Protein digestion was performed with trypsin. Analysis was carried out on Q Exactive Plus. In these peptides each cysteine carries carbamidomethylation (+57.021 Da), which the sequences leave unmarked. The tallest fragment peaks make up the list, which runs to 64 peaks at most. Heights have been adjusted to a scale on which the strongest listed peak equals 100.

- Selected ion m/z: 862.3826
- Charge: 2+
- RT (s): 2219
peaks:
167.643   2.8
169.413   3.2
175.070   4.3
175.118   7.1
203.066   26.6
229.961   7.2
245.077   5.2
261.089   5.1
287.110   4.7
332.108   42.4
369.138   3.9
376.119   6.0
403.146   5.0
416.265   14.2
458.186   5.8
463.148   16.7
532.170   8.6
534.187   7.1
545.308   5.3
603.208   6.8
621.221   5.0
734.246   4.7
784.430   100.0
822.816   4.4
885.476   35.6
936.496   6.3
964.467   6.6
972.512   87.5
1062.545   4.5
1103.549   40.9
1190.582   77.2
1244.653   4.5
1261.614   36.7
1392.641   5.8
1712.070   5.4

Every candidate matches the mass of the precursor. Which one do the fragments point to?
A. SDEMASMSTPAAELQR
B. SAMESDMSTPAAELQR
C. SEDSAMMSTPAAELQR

Candidate A, SDEMASMSTPAAELQR. Matches (b and y ions) = 15 for A, 8 for B and 10 for C.

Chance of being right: 0.99
Peak identities: 175.070 (a2+), 175.118 (y1+), 203.066 (b2+), 245.077 (int DE), 261.089 (int EM), 332.108 (b3+), 376.119 (int DEM), 416.265 (y3+), 463.148 (b4+), 534.187 (b5+), 545.308 (y4+), 603.208 (b6-H2O+), 621.221 (b6+), 734.246 (b7-H2O+), 784.430 (y7+), 885.476 (y8+), 972.512 (y9+), 1103.549 (y10+), 1190.582 (y11+), 1261.614 (y12+), 1392.641 (y13+)